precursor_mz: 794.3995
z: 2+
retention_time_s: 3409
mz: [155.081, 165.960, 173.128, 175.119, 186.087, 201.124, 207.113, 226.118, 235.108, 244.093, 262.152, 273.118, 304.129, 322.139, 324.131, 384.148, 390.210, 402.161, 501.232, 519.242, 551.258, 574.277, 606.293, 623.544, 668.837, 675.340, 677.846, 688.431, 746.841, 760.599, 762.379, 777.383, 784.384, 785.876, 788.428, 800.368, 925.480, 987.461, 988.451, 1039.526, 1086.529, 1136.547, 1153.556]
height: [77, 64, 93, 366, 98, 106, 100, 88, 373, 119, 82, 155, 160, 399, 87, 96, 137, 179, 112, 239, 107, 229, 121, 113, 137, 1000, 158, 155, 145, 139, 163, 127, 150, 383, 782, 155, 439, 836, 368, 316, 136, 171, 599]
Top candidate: YASINNHLGVEQSR
Confidence in the match: near certain
Calculated mass: 1586.7801 Da | Mass error: +2.7 ppm | Bonds covered: 10 of 13 | Order not shown by the fragments: Y1-A2, G9-E11
Annotated peaks:
* 675.340 = y6+
* 788.428 = y7+
* 1153.556 = y10+
* 925.480 = y8+
* 322.139 = b3+
* 785.876 = precursor-NH3++
* 235.108 = b2+
* 175.119 = y1+
* 1039.526 = y9+
* 1136.547 = y10-NH3+
* 304.129 = b3-H2O+
* 800.368 = b7+
* 390.210 = y3+
* 668.837 = y12-NH3++
* 201.124 = internal SI
* 207.113 = a2+
* 173.128 = internal SI-CO
* 262.152 = y2+

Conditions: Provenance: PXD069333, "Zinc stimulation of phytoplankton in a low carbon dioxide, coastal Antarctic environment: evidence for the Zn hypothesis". The peptides result from digestion with trypsin. Spectrometer: Orbitrap Fusion.